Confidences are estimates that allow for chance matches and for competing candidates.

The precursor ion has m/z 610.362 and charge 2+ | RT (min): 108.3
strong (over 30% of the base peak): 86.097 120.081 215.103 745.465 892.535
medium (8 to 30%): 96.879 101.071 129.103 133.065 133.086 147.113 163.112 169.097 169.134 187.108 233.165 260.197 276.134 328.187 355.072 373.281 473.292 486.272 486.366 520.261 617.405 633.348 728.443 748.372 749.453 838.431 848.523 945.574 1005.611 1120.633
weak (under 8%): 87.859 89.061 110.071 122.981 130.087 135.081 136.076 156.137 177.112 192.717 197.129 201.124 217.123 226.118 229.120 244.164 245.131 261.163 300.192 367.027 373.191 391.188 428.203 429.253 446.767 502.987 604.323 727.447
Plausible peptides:
  VDLFQMIILK (confidence 99%)
PTMs: none
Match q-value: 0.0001
Source protein: Deadenylation-dependent mRNA-decapping factor PAT1 (PAT1, P25644)
Location: 584-593
Precursor neutral mass: 1218.709 Da
Residues the ladder does not order: V1-D2
Ion assignments:
  86.097 immonium L/I
  101.071 immonium Q
  120.081 immonium F
  129.103 y1-H2O
  130.087 y1-NH3
  147.113 y1
  187.108 a2
  201.124 internal DL-CO
  215.103 b2
  229.120 internal DL
  245.131 internal MI
  260.197 y2
  276.134 internal FQ
  300.192 a3
  328.187 b3
  373.191 internal QMI
  373.281 y3
  446.767 y7++
  486.272 internal QMII
  486.366 y4
  520.261 internal LFQM
  617.405 y5
  728.443 y6-NH3
  745.465 y6
  892.535 y7
  1005.611 y8

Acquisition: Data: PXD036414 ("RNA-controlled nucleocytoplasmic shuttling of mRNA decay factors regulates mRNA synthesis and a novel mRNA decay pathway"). Species sampled: Saccharomyces cerevisiae. Sample conditions: treatment: anti-FLAG pull-down (bait Xrn1-FLAG); extract: SDS-PAGE in-gel tryptic digest. Digestion protease: trypsin. Precursors were fragmented using HCD; instrument: Q Exactive.